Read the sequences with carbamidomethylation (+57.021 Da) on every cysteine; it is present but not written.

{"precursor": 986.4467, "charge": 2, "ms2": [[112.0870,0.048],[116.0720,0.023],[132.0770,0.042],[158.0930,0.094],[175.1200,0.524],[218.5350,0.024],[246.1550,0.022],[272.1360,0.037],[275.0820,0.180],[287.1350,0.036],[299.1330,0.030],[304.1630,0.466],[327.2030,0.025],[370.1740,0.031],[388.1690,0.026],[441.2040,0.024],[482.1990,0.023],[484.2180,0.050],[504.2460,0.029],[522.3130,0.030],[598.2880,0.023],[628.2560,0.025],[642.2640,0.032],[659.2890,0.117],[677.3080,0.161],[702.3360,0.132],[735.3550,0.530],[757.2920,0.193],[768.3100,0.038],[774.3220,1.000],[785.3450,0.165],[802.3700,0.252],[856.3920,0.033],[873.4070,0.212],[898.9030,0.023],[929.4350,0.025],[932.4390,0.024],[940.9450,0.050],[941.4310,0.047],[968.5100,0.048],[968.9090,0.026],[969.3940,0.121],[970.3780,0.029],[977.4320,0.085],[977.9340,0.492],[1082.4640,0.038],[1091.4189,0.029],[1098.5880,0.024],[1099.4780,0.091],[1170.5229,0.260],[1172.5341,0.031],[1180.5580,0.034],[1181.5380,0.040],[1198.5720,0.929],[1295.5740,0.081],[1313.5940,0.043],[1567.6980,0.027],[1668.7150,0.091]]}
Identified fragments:
175.12 → y1+ +R
304.16 → y2+ +E
504.25 → y4+ +AE
802.37 → y7+ +PSN
873.41 → y8+ +A
1198.57 → y11+ +PDI
1313.59 → y12+ +D
735.36 → y13++ +R
929.44 → y16++ +CLD
275.08 → b2+ +NC
388.17 → b3+ +L
659.29 → b5+ +DR
774.32 → b6+ +D
1099.48 → b9+ +PDI
1170.52 → b10+ +A
1668.72 → b15+
158.09 → y1-NH3+
287.14 → y2-NH3+
785.35 → y7-NH3+
856.39 → y8-NH3+
1180.56 → y11-H2O+
1181.54 → y11-NH3+
1295.57 → y12-H2O+
1567.70 → y14-NH3+
642.26 → b5-NH3+
757.29 → b6-NH3+
1082.46 → b9-NH3+
977.43 → parent-H2O++
977.93 → parent-NH3++
272.14 → int. DR
299.13 → int. PSN
370.17 → int. APSN
484.22 → int. DRDP
628.26 → int. PSNAEE
112.09 → imm(R-NH3)
Plausible peptides:
#1 NCLDRDPDIAPSNAEER, probability 99%
Molecular formula: C78H126N26O32S
Monoisotopic mass: 1970.8752 Da
Precursor error: +1.8 ppm
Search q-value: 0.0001
Protein: Phosphatidylethanolamine N-methyltransferase (chol-1, Q7SAJ6)
Protein positions: 876-892
Organism: Neurospora crassa
Measured neutral mass: 1970.879 Da

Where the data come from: In terms of species, the sample is from Neurospora crassa. The digestion used trypsin. MS used: Q Exactive.